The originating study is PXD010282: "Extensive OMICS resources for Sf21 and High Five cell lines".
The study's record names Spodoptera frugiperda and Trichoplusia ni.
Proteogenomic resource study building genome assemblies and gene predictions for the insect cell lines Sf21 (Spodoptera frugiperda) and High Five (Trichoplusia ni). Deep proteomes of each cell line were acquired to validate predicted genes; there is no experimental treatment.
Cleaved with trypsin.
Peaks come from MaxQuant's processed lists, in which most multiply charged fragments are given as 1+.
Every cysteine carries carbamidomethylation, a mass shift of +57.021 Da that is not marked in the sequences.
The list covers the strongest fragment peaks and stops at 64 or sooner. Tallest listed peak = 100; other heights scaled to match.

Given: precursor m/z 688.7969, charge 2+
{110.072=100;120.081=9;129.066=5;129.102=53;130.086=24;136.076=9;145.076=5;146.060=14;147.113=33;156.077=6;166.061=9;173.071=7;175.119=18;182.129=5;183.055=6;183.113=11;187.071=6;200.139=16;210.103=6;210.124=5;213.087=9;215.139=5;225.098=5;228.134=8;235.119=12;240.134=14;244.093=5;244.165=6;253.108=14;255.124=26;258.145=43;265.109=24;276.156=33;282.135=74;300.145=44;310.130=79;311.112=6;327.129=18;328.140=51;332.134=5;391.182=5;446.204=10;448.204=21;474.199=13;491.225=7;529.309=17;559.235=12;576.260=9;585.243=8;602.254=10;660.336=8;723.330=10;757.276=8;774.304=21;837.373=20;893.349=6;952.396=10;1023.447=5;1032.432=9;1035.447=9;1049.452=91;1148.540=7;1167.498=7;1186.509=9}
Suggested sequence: W[Trp->Kynurenin]HPDNFQGDEK, good, 90%
Modified residues: oxidation to kynurenine on W1
Formula: C60H81N17O21
Monoisotopic mass: 1375.5793 Da
Cleavages seen: 10 of 10
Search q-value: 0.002
Precursor neutral mass: 1375.579 Da
Order not fixed by the main ion series: none
Fragment annotation: 110.072 -> H immonium | 120.081 -> F immonium | 129.102 -> y1-H2O | 130.086 -> y1-NH3 | 147.113 -> y1 | 213.087 -> int PD | 235.119 -> int HP | 258.145 -> y2-H2O | 276.156 -> y2 | 300.145 -> a2 | 310.130 -> b2-H2O | 327.129 -> int PDN | 328.140 -> b2 | 391.182 -> y3 | 448.204 -> y4 | 474.199 -> int PDNF | 559.235 -> y5-NH3 | 576.260 -> y5 | 585.243 -> y10-NH3(2+) | 602.254 -> int PDNFQ | 723.330 -> y6 | 837.373 -> y7 | 952.396 -> y8 | 1032.432 -> y9-NH3 | 1049.452 -> y9 | 1186.509 -> y10